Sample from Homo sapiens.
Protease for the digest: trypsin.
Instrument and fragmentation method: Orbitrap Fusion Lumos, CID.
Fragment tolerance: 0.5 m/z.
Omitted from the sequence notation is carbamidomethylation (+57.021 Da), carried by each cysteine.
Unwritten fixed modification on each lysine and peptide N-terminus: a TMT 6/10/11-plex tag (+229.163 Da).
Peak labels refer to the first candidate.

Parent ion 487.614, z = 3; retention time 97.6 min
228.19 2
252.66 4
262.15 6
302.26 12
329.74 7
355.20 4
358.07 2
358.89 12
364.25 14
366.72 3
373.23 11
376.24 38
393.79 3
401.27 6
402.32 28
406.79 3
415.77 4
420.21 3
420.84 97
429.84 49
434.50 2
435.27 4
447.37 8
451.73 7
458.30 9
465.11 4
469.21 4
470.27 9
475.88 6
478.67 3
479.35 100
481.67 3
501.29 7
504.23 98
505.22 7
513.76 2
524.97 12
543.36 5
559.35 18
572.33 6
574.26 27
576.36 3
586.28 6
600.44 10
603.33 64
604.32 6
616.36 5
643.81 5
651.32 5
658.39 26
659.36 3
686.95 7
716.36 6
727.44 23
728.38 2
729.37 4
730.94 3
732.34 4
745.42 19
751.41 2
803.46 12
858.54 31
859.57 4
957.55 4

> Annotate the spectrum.
b7 2+ 479.35, y4 504.23, b6-H2O 2+ 420.84, y5 603.33, b6 2+ 429.84, y3 376.24, b6 858.54, y7 2+ 402.32, b4 658.39, b5-H2O 727.44, b5 745.42, b3 559.35, b5-H2O 2+ 364.25, y7 803.46, y5 2+ 302.26, y6 2+ 358.89, b5 2+ 373.23, b9 2+ 600.44, b7-H2O 2+ 470.27, y4 iso1 505.22, y8 2+ 451.73, y2 262.15, y6 716.36, y5 iso1 604.32, b7 957.55, b6 iso1 859.57, y4 2+ 252.66, b4 iso1 659.36, b5-H2O iso1 728.38

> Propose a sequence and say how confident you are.
* ESLVSLVQNSR (99%)

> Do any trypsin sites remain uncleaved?
The peptide contains none.

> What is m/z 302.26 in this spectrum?
m/z 302.26 is labelled y5 2+, which refers to the last 5 residues (VQNSR), charge 2+.

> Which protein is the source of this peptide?
Protein MIS12 homolog (MIS12, Q9H081), residues 176 to 186.

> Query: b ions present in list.
b3, b4, b5, b6, b7 and b9.